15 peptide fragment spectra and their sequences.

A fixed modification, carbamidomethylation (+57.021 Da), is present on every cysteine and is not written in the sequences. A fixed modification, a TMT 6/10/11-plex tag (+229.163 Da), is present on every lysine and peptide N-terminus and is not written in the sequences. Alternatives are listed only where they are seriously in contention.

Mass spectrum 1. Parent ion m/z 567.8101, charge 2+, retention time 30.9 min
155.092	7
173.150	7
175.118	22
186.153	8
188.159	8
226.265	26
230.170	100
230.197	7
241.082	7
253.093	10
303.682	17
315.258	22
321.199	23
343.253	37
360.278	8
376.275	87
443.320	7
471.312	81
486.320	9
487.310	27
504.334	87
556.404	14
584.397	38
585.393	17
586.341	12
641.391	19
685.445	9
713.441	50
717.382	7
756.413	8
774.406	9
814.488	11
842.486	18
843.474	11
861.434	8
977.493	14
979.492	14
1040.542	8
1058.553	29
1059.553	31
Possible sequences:
1. ENLMGSVR, highly likely, 90%
Modified residues: only the fixed ones; Bond coverage: 5 of 7; Source protein: Golgi SNAP receptor complex member 1 (GOSR1, O95249)
Fragment assignments: y1 = 175.118, b3 = 586.341, b4 = 717.382, b5 = 774.406, b6 = 861.434, intact tag = 230.170

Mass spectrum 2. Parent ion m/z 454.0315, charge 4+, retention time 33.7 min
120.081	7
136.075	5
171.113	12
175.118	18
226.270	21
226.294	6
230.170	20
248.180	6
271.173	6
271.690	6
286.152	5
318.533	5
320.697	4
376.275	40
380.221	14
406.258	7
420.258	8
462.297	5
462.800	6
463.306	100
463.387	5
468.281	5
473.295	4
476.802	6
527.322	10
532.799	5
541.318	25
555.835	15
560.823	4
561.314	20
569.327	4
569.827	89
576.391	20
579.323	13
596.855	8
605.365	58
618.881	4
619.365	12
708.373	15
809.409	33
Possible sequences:
1. RREPALEGVLSK, almost certain, 99%
Modified residues: only the fixed ones; Bond coverage: 8 of 11; Source protein: Oxysterol-binding protein-related protein 10 (OSBPL10, Q9BXB5)
Fragment assignments: y1 = 376.275, y2 = 463.306, y3 = 576.391, b2^2 = 271.690, b5^2 = 420.258, b6^2 = 476.802, b7^2 = 541.318, b8^2 = 569.827, b8^3 = 380.221, b9^2 = 619.365, b6-17^2 = 468.281, b7-17^2 = 532.799, b8-18^2 = 560.823, b8-17^2 = 561.314, RE internal = 286.152, intact tag = 230.170

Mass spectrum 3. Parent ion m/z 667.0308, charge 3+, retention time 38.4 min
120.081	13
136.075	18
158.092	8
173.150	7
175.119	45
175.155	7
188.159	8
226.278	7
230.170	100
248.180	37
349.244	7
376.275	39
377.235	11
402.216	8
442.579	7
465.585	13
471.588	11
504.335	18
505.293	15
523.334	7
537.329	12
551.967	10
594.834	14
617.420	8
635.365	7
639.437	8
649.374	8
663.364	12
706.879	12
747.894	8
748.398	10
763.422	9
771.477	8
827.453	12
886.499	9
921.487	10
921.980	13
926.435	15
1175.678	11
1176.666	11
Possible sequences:
1. FQPNKPFYTQDR, highly likely, 90%
Modified residues: only the fixed ones; Bond coverage: 4 of 11; Source protein: Terminal uridylyltransferase 4 (TUT4, Q5TAX3)
Fragment assignments: y1 = 175.119, y7 = 926.435, y10^2 = 747.894, b1 = 377.235, b2 = 505.293, b5^2 = 537.329, y1-17 = 158.092, a1 = 349.244, immonium F = 120.081, immonium Y = 136.075, intact tag = 230.170, y10^2 13C = 748.398

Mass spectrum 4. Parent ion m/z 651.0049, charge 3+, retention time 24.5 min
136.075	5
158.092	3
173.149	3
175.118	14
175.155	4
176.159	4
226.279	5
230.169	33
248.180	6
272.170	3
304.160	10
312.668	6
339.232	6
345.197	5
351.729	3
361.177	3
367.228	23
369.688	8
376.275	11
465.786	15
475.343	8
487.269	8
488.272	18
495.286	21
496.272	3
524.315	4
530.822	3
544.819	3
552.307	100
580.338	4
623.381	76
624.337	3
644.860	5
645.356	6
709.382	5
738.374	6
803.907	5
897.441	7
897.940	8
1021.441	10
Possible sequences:
1. DKIDGTAEETEER, almost certain, 99%
Modified residues: only the fixed ones; Bond coverage: 9 of 12; Source protein: Nuclear receptor corepressor 1 (NCOR1, O75376)
Fragment assignments: y1 = 175.118, y2 = 304.160, y9 = 1021.441, y12^2 = 803.907, b1 = 345.197, b2^2 = 351.729, b4^2 = 465.786, b6^2 = 544.819, b7^2 = 580.338, b8^2 = 644.860, b9^2 = 709.382, y1-17 = 158.092, intact tag = 230.169, b8^2 13C = 645.356

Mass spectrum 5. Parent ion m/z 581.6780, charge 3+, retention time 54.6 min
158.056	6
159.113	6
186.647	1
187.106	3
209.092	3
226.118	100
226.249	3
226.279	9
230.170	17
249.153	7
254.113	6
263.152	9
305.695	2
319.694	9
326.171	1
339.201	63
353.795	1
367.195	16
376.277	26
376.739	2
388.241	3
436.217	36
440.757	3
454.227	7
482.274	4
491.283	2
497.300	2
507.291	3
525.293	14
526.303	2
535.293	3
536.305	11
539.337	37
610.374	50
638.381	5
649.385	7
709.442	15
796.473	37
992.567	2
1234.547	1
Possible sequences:
1. ASHLLETLLCK, almost certain, 99%
Modified residues: only the fixed ones; Bond coverage: 9 of 10; Source protein: CCAAT/enhancer-binding protein zeta (CEBPZ, Q03701)
Fragment assignments: y1 = 376.277, y2 = 536.305, y3 = 649.385, y6 = 992.567, b2 = 388.241, b3 = 525.293, b3^2 = 263.152, b4 = 638.381, b4^2 = 319.694, b6^2 = 440.757, b7^2 = 491.283, b3-18 = 507.291, b7-18^2 = 482.274, a3 = 497.300, intact tag = 230.170

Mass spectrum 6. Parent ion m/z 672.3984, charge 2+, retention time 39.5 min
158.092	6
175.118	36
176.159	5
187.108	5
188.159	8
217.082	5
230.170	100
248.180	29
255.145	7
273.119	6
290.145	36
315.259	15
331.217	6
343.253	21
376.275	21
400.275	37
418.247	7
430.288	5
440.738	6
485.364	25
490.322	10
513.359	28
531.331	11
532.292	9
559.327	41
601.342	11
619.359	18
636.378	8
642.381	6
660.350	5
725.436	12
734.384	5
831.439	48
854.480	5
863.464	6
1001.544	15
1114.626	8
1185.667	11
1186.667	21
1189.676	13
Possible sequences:
1. LGLPDENK, almost certain, 99%
Modified residues: only the fixed ones; Bond coverage: 7 of 7; Source protein: Chloride channel CLIC-like protein 1 (CLCC1, Q96S66)
Fragment assignments: y1 = 376.275, y2 = 490.322, y3 = 619.359, y4 = 734.384, y5 = 831.439, y7 = 1001.544, b1 = 343.253, b2 = 400.275, b3 = 513.359, b5 = 725.436, b6 = 854.480, a1 = 315.259, a3 = 485.364, intact tag = 230.170

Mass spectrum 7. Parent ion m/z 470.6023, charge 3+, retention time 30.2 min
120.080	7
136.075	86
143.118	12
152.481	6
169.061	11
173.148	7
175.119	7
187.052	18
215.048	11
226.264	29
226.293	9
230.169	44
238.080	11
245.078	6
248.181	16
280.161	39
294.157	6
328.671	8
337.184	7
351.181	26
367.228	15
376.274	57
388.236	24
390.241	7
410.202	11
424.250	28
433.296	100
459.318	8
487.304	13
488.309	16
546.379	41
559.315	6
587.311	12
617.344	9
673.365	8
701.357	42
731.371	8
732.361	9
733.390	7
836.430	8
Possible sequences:
1. HGYNYLGK, almost certain, 99%
Modified residues: only the fixed ones; Bond coverage: 7 of 7; Source protein: DNA-directed RNA polymerase III subunit RPC2 (POLR3B, Q9NW08)
Fragment assignments: y1 = 376.274, y2 = 433.296, y3 = 546.379, b1 = 367.228, b2 = 424.250, b3 = 587.311, b3^2 = 294.157, b4 = 701.357, b4^2 = 351.181, a3 = 559.315, immonium Y = 136.075, intact tag = 230.169

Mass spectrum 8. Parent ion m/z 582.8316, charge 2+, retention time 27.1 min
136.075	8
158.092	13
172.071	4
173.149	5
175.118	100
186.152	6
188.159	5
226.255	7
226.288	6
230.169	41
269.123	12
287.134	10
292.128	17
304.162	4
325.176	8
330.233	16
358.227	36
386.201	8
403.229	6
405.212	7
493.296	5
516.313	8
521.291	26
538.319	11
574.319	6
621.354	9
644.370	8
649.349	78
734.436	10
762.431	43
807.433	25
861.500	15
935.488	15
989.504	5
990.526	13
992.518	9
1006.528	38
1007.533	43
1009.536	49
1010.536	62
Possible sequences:
1. QYQIVER, almost certain, 99%
Modified residues: only the fixed ones; Bond coverage: 6 of 6
Fragment assignments: y1 = 175.118, y2 = 304.162, y3 = 403.229, y4 = 516.313, y5 = 644.370, y6 = 807.433, b1 = 358.227, b2 = 521.291, b3 = 649.349, b4 = 762.431, b5 = 861.500, y1-17 = 158.092, y2-17 = 287.134, y3-17 = 386.201, a1 = 330.233, a2 = 493.296, a3 = 621.354, a4 = 734.436, prec-17^2 = 574.319, YQ internal = 292.128, YQI internal = 405.212, immonium Y = 136.075, intact tag = 230.169

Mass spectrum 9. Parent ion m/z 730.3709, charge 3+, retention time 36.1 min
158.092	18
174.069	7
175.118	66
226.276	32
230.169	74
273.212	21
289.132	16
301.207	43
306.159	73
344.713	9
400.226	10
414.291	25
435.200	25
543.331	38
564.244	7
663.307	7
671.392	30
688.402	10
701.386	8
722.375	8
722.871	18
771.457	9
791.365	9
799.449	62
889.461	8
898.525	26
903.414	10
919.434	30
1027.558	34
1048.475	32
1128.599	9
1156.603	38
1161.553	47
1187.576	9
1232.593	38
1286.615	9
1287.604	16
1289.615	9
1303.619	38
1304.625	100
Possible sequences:
1. QQSQTSIGQVIQEGGEDR, highly likely, 90%
Modified residues: only the fixed ones; Bond coverage: 5 of 17; Source protein: Intraflagellar transport protein 81 homolog (IFT81, Q8WYA0)
Fragment assignments: y1 = 175.118, y8 = 903.414, y11 = 1187.576, b4 = 701.386, b6 = 889.461, y1-17 = 158.092, intact tag = 230.169

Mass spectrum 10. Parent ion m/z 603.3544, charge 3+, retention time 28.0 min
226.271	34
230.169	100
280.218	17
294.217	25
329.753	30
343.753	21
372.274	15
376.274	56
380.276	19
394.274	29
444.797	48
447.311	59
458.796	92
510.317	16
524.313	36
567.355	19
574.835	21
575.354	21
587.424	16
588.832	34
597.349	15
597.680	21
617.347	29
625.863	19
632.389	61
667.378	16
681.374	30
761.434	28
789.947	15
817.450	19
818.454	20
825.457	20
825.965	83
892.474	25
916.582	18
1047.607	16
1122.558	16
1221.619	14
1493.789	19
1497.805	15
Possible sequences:
1. KVTEMEGQAK, almost certain, 99%
Modified residues: only the fixed ones; Bond coverage: 9 of 9; Source protein: Uveal autoantigen with coiled-coil domains and ankyrin repeats (UACA, Q9BZF9)
Fragment assignments: y1 = 376.274, y2 = 447.311, y4 = 632.389, y5 = 761.434, y6 = 892.474, y8 = 1122.558, y9 = 1221.619, b1 = 587.424, b1^2 = 294.217, b2^2 = 343.753, b3^2 = 394.274, b4 = 916.582, b4^2 = 458.796, b5 = 1047.607, b5^2 = 524.313, b6^2 = 588.832, b7^2 = 617.347, b8^2 = 681.374, prec-18^3 = 597.349, prec-17^3 = 597.680, intact tag = 230.169

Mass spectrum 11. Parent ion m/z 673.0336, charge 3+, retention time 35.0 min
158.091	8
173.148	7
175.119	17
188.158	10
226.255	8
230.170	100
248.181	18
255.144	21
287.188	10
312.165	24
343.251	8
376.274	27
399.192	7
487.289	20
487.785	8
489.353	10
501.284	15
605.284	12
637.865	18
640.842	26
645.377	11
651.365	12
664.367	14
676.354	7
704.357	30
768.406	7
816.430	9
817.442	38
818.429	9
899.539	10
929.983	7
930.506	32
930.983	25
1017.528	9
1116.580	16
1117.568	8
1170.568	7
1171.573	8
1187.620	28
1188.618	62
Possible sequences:
1. GVDKDFESSSMK, highly likely, 90%
Modified residues: only the fixed ones; Bond coverage: 6 of 11; Source protein: E3 ubiquitin-protein ligase RBBP6 (RBBP6, Q7Z6E9)
Fragment assignments: y1 = 376.274, y5 = 768.406, y10^2 = 816.430, b1 = 287.188, b3 = 501.284, b5^2 = 487.289, intact tag = 230.170

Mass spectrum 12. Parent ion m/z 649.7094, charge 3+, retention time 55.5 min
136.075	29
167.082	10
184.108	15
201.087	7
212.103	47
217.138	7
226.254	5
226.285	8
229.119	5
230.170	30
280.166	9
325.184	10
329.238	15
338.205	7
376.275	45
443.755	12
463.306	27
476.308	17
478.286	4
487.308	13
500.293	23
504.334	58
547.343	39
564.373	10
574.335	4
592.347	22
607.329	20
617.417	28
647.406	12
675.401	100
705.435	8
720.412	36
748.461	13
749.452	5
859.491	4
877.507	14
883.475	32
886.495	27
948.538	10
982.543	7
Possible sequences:
1. VFAQPNLAEMIQK, almost certain, 99%
Modified residues: only the fixed ones; Bond coverage: 11 of 12; Source protein: Sphingomyelin phosphodiesterase 4 (SMPD4, Q9NXE4)
Fragment assignments: y1 = 376.275, y2 = 504.334, y3 = 617.417, y4 = 748.461, y5 = 877.507, y6 = 948.538, b1 = 329.238, b2 = 476.308, b3 = 547.343, b4 = 675.401, b6 = 886.495, y2-17 = 487.308, y5-18 = 859.491, a4 = 647.406, PN-28 internal = 184.108, AE internal = 201.087, PN internal = 212.103, PNL internal = 325.184, intact tag = 230.170

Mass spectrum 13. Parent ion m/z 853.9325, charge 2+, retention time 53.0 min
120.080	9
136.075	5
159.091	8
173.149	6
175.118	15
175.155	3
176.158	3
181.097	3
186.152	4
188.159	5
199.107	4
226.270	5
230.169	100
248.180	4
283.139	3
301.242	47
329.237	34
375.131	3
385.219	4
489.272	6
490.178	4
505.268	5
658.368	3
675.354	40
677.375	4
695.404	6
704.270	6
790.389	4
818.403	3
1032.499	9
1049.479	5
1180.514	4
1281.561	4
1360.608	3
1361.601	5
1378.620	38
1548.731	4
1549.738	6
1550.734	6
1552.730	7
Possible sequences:
1. VPTMCVDWSNIR, almost certain, 99%
Modified residues: only the fixed ones; Bond coverage: 9 of 11; Source protein: RAF proto-oncogene serine/threonine-protein kinase (RAF1, P04049)
Fragment assignments: y1 = 175.118, y4 = 489.272, y5 = 675.354, y6 = 790.389, y8 = 1049.479, y9 = 1180.514, y10 = 1281.561, y11 = 1378.620, b1 = 329.237, b4 = 658.368, b5 = 818.403, b7 = 1032.499, y3-17 = 385.219, y11-18 = 1360.608, y11-17 = 1361.601, a1 = 301.242, PT-18 internal = 181.097, PT internal = 199.107, CVD internal = 375.131, PTMC internal = 490.178, PTMCVD internal = 704.270, immonium W = 159.091, intact tag = 230.169

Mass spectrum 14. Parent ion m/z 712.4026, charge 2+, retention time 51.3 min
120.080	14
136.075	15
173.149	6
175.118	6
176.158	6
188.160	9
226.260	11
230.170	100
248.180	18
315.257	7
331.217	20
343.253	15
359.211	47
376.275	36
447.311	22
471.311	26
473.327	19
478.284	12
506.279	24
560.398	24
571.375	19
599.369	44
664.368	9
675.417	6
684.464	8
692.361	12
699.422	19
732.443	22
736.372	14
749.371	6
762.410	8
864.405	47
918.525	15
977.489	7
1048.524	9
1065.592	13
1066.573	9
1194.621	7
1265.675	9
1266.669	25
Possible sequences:
1. EFWGDIAK, almost certain, 99%
Modified residues: only the fixed ones; Bond coverage: 7 of 7; Source protein: Acetyl-coenzyme A synthetase, cytoplasmic (ACSS2, Q9NR19)
Fragment assignments: y1 = 376.275, y2 = 447.311, y3 = 560.398, y4 = 675.417, y5 = 732.443, y6 = 918.525, y7 = 1065.592, b1 = 359.211, b2 = 506.279, b3 = 692.361, b4 = 749.371, b5 = 864.405, b6 = 977.489, b7 = 1048.524, a1 = 331.217, a2 = 478.284, a3 = 664.368, immonium F = 120.080, intact tag = 230.170

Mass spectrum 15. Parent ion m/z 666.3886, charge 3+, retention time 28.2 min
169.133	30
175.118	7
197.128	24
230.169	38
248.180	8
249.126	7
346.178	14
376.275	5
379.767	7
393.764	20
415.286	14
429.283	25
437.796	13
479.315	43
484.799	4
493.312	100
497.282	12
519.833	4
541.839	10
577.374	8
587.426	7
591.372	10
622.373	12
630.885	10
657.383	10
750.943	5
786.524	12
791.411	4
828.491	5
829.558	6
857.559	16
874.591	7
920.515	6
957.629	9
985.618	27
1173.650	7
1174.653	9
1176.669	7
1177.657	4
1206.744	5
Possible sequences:
1. TQASSSPAALKPPAGR, highly likely, 90%
Modified residues: only the fixed ones; Bond coverage: 4 of 15; Source protein: Bridge-like lipid transfer protein family member 3A (BLTP3A, Q6BDS2)
Fragment assignments: y1 = 175.118, y5 = 497.282, y8^2 = 519.833, y10 = 1206.744, b6 = 791.411, b11^2 = 750.943, intact tag = 230.169

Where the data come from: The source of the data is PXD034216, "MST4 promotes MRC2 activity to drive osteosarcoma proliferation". The sample was taken from Homo sapiens. Recorded for this sample: strain: SaOS-2; material: osteosarcoma cells; tmt mix: MST4 overexpression and empty vector control, three replicates each. Digest: trypsin. Acquisition details: instrument Orbitrap Fusion, fragmentation HCD.